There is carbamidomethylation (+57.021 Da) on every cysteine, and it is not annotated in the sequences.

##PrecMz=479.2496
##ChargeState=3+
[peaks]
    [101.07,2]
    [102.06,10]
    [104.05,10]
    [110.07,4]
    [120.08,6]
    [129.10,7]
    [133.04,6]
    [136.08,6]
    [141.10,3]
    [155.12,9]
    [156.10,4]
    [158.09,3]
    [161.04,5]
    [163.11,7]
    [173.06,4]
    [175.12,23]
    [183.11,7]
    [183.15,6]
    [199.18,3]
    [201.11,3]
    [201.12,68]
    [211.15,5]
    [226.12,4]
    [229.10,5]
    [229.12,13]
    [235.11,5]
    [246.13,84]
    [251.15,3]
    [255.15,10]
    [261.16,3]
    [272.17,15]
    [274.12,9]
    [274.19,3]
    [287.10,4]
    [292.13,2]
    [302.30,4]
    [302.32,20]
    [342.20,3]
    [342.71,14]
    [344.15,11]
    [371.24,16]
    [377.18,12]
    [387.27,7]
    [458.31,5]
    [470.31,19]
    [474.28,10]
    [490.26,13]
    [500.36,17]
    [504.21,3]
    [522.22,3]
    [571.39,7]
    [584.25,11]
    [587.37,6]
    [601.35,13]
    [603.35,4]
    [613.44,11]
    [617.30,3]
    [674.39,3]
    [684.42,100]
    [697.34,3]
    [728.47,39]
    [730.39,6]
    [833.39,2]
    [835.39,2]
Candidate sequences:
1. QYETLAEMVVPR, probability 0.99
Formula: C63H102N16O20S | Monoisotopic mass: 1434.7177 Da | Intensity explained: 22% | Backbone bonds with an ion: 8 of 11 | Protein match: V-type proton ATPase subunit C 1 (ATP6V1C1, P21282) | Residues: 200-211 | Precursor neutral mass: 1434.727 Da | Residues the ladder does not order: Q1-Y2, E3-T4, L5-A6
Identified fragments: 175.12 y1; 470.31 y4; 371.24 y3; 272.17 y2; 601.35 y5; 255.15 y2-NH3; 104.05 immonium M; 102.06 immonium E; 274.12 b2-H2O; 730.39 y6; 136.08 immonium Y; 504.21 b4-H2O; 158.09 y1-NH3; 522.22 b4; 617.30 b5-H2O; 101.07 a1; 292.13 b2; 835.39 b7

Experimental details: Biological source: Bos taurus. Pooled oocytes lysed in 8 M urea, reduced, alkylated, trypsin digested, desalted on Oasis HLB; nanoAcquity UPLC with a T3 HSS C18 column and a 155 min gradient; Q Exactive HF, DDA Top20. The sample: material: in vitro matured oocytes (pool of 200). The protease here was trypsin.